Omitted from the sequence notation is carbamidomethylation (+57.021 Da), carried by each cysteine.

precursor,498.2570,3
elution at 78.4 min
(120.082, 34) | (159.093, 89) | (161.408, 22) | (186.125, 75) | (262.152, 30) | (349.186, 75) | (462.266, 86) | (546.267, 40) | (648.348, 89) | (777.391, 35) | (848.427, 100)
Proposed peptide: NVANFVAEWLSSR (secure)
Mods: none
Calculated mass: 1491.7470 Da
Error: +1.4 ppm
Share of listed intensity explained: 97%
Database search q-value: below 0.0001
Species: Brucella abortus
Fragment matches:
262.152,y2
349.186,y3
462.266,y4
648.348,y5
777.391,y6
848.427,y7
546.267,b5
186.125,a2
120.082,F immonium
159.093,W immonium

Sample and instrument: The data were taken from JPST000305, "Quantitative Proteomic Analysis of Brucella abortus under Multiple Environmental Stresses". This one is from Brucella abortus. Recorded for this sample: strain: 104-M; material: cells. Digest: trypsin. The spectra were recorded on Q Exactive.